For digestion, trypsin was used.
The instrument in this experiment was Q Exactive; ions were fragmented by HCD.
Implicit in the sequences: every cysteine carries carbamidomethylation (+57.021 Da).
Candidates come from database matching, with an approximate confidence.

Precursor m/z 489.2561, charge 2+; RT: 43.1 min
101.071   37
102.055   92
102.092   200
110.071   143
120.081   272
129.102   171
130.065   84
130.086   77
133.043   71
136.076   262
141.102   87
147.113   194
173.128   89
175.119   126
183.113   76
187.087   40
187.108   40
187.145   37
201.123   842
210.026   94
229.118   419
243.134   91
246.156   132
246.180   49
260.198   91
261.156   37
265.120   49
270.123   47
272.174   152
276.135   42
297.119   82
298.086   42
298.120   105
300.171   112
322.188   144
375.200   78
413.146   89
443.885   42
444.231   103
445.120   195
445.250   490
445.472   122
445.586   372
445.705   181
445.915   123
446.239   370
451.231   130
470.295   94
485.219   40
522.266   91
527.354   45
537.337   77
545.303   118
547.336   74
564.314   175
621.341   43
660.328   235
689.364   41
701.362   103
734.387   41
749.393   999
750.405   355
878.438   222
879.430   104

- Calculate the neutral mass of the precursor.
  M = (m/z − 1.00728) × 2 = 976.498 Da.

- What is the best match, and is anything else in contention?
  VEGQLEFR
Confidence: very strong
Not ruled out: none in contention

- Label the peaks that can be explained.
  101.071 [immonium Q]; 102.055 [immonium E]; 120.081 [immonium F]; 175.119 [y1]; 201.123 [a2]; 229.118 [b2]; 322.188 [y2]; 375.200 [y6++]; 451.231 [y3]; 564.314 [y4]; 749.393 [y6]; 878.438 [y7]

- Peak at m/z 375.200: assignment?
  m/z 375.200, ion y6++, the last 6 residues (GQLEFR), charge 2+.

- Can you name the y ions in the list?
  y1, y2, y3, y4, y6 and y7.

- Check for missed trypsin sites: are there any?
  The peptide contains none.